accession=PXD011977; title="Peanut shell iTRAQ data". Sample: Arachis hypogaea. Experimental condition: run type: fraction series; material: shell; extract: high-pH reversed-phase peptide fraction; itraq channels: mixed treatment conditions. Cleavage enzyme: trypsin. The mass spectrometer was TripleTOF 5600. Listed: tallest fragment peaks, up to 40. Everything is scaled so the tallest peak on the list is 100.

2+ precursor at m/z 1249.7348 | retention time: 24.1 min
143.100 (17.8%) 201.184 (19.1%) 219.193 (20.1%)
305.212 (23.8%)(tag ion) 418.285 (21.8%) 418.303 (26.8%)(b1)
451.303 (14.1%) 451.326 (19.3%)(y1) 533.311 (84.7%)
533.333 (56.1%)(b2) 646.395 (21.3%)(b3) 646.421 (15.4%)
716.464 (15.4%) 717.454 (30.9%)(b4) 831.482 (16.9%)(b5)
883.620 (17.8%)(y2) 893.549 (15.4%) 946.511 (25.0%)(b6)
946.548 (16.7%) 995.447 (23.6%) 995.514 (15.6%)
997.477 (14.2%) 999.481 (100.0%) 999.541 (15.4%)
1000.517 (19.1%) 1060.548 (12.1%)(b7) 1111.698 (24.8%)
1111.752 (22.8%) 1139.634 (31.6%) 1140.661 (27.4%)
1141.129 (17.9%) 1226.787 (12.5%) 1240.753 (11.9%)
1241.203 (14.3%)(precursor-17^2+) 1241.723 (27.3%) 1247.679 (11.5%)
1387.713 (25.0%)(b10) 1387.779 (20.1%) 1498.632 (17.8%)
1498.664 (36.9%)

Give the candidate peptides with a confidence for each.
(itraq8)-IDIANDNLVDEVK(itraq8)K(itraq8)
How sure: near certain, 99%
Other candidates: none found